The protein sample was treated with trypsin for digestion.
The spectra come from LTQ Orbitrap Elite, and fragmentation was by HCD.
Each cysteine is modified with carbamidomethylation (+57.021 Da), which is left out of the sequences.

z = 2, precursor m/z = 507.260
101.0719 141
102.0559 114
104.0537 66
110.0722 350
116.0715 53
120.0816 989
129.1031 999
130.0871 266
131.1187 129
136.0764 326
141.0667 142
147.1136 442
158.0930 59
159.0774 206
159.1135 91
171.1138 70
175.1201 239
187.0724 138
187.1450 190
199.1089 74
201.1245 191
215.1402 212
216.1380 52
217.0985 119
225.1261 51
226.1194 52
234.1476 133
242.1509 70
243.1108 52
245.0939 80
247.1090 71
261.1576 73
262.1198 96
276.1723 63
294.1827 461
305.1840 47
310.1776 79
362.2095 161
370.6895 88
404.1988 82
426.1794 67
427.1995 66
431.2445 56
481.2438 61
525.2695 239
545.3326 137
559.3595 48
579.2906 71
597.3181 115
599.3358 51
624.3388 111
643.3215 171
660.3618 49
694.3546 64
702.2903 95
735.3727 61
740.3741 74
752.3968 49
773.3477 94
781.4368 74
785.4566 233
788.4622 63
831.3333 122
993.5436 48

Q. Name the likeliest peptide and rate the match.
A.
1) FNQVYGASK, probability 0.99

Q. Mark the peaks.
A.
147.1136  y(1)
234.1476  y(2)
305.1840  y(3)
362.2095  y(4)
525.2695  y(5)
624.3388  y(6)
752.3968  y(7)
262.1198  b(2)
129.1031  y(1)-H2O
130.0871  y(1)-NH3
216.1380  y(2)-H2O
735.3727  y(7)-NH3
245.0939  b(2)-NH3
101.0719  imm Q
120.0816  imm F
136.0764  imm Y

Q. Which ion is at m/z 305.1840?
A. m/z: 305.1840 | Ion: y(3) | Description: the last 3 residues (ASK), charge 1+

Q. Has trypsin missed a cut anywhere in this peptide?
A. Count: 0.

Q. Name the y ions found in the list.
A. y1, y2, y3, y4, y5, y6 and y7.

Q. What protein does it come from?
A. Coatomer subunit alpha (CAALFM_C301720CA, A0A1D8PJB0), residues 963 to 971.